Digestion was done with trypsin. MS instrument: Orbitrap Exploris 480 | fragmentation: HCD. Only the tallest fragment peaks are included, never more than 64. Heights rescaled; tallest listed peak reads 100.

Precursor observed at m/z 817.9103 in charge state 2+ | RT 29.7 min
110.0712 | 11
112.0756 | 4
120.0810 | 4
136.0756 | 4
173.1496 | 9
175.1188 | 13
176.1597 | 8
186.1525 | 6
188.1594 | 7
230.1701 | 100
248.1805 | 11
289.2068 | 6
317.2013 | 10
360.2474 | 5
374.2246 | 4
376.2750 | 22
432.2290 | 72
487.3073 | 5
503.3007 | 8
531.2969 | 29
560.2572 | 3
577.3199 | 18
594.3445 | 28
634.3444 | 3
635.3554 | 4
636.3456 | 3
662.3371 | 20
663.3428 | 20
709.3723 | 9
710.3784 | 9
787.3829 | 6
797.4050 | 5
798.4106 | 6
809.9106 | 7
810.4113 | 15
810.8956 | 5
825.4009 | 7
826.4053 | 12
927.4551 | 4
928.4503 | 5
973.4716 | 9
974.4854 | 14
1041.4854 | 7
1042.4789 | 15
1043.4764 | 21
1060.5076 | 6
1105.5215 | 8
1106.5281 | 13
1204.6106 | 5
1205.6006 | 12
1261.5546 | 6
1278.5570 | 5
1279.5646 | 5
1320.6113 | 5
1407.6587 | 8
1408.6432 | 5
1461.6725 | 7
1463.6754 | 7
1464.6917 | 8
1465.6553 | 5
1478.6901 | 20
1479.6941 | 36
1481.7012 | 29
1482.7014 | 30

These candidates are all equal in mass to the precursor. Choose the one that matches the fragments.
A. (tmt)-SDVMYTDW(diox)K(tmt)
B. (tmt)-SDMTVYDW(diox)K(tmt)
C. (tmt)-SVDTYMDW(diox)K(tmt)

Answer: A

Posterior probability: 0.90
Fragment annotation: {"136.0756": "imm(Y)", "230.1701": "cleaved tag", "289.2068": "a1", "317.2013": "b1", "376.2750": "y1", "432.2290": "b2", "503.3007": "a3", "531.2969": "b3", "577.3199": "y2-NH3", "594.3445": "y2", "634.3444": "a4", "662.3371": "b4", "709.3723": "y3", "797.4050": "a5", "810.4113": "y4", "825.4009": "b5"}